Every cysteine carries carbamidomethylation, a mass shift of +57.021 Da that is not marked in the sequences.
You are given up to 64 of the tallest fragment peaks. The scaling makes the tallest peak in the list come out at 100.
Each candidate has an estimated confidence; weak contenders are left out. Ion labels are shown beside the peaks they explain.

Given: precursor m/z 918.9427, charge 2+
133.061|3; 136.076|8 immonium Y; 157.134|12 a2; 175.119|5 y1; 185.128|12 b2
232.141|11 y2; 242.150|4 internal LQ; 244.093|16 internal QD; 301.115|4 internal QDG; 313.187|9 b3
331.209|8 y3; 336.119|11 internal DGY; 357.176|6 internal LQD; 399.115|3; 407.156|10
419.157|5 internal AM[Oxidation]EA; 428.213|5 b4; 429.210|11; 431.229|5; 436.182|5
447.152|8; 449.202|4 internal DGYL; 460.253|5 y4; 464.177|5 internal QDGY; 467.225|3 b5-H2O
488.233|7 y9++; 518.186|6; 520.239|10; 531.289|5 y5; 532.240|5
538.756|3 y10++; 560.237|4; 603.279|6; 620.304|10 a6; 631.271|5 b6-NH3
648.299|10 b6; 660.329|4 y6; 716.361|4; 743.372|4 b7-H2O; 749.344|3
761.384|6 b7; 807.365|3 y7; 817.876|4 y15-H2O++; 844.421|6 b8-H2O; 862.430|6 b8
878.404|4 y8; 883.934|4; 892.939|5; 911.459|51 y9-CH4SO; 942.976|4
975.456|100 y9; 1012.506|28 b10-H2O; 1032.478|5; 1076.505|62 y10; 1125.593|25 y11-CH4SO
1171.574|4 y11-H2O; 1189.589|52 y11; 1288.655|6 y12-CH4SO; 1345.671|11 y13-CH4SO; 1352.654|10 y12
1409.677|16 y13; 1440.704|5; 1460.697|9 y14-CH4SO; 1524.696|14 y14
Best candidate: ALQDGYLTPAM[Oxidation]EAEVGR [99%]
Monoisotopic mass: 1835.8724 Da
Error: -0.8 ppm
Share of listed intensity explained: 85%
Backbone bonds with an ion: 15 of 16
Taxon: Synechocystis sp.
Measured neutral mass: 1835.871 Da
Residues whose order the peaks leave open: A1-L2

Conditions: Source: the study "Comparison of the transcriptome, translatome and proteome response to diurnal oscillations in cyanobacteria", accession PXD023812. Species sampled: Synechocystis sp. PCC 6803 substr. GT-I. Sample conditions: strain: PCC 6803 substrain GT-I; material: cells; medium: BG-11; setting: turbidostat photobioreactor, artificial day-night light regime, 7% CO2. Proteins were digested with trypsin. The measurements used Q Exactive HF as the mass spectrometer and HCD for fragmentation.